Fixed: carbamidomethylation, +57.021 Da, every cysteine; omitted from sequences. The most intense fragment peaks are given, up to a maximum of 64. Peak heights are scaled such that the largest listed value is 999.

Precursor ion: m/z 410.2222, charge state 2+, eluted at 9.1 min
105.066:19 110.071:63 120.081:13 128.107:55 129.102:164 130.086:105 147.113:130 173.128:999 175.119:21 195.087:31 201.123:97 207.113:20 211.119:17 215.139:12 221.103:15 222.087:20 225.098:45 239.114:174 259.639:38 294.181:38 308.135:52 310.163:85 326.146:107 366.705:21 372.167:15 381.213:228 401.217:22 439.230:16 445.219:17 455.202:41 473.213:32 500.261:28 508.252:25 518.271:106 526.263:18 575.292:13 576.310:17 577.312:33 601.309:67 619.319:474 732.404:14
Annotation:
147.11 → y1
294.18 → y2
381.21 → y3
518.27 → y4
259.64 → y4 2+
619.32 → y5
310.16 → y5 2+
732.40 → y6
366.71 → y6 2+
201.12 → b2
439.23 → b4
526.26 → b5
129.10 → y1-H2O
130.09 → y1-NH3
500.26 → y4-H2O
601.31 → y5-H2O
508.25 → b5-H2O
173.13 → a2
401.22 → precursor-H2O 2+
211.12 → int TH-CO
215.14 → int IT
221.10 → int TH-H2O
225.10 → int HS
239.11 → int TH
308.14 → int THS-H2O
326.15 → int THS
372.17 → int HSF
473.21 → int THSF
110.07 → immonium H
120.08 → immonium F
Likeliest peptide: SITHSFK (highly likely); alternatively SLTHSFK (less likely)
The I/L forms fit the peaks equally well.
Theoretical neutral mass: 818.4287 Da
Error: +1.5 ppm
Explained intensity: 92%
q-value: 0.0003
Neutral mass: 818.430 Da
Order taken from the database: none

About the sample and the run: The biological material was derived from Homo sapiens. Proteolysis: trypsin. Instrument: Q Exactive (fragmentation by HCD).